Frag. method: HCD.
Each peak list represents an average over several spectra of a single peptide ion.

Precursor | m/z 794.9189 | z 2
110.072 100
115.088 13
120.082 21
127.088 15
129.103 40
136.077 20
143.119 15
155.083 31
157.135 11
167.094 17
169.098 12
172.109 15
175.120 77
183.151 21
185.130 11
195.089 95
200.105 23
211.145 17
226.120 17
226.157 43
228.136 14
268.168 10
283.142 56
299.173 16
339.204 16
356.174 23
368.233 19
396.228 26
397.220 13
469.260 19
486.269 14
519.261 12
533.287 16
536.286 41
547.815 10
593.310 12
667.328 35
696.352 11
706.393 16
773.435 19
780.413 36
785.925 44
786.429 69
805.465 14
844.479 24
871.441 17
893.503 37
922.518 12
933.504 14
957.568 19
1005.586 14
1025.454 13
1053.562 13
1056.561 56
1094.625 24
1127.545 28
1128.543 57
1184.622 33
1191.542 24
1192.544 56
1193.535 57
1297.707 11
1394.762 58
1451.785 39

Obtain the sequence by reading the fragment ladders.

The precursor at m/z 794.9189, charge 2+, has a neutral mass of 1587.823 Da.

From the C-terminus, the y series, with water plus one proton (19.018) as its origin:
y1 175.120: +156.102 = R
y(n) 536.286: +361.166 = an unresolved gap
y(n) 667.328: +131.042 = M
y(n) 780.413: +113.085 = L/I
y(n) 893.503: +113.090 = L/I
y(n) 1056.561: +163.058 = Y
y(n) 1184.622: +128.061 = Q
y(n) 1297.707: +113.085 = L/I
y(n) 1394.762: +97.055 = P
y(n) 1451.785: +57.023 = G
Between the last y ion and the whole peptide (MH+): 137.05 = H

b series | from N-terminus | start H+ (1.007):
b2 195.089: +194.082 = maybe G + H; order not shown
b(n) 533.287: +338.198 = an unresolved gap
b(n) 696.352: +163.065 = Y
b(n) 922.518: +226.166 = possibly L/I + L/I
b(n) 1053.562: +131.044 = M

Reading, N- to C-terminus: HGPLQYLLM[361.166]R (unresolved stretches are given as masses). L = Leu or Ile.

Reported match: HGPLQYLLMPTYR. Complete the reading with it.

361.166 Da is PTY, whose residues add up to 361.164.
Its calculated mass is 1587.823 Da, and the precursor gives 1587.823.

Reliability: 99%
Fragment ions: 110.072 [imm(H)], 127.088 [internal-GP-CO], 136.077 [imm(Y)], 155.083 [internal-GP], 167.094 [a2], 175.120 [y1], 183.151 [internal-PL-CO], 195.089 [b2], 211.145 [internal-PL], 268.168 [internal-GPL], 339.204 [internal-PLQ], 396.228 [internal-GPLQ], 519.261 [y4-NH3], 533.287 [b5], 536.286 [y4], 667.328 [y5], 696.352 [b6], 780.413 [y6], 785.925 [parent-H2O++], 786.429 [parent-H2O++ isotope], 893.503 [y7], 922.518 [b8], 1053.562 [b9], 1056.561 [y8], 1184.622 [y9], 1297.707 [y10], 1394.762 [y11], 1451.785 [y12]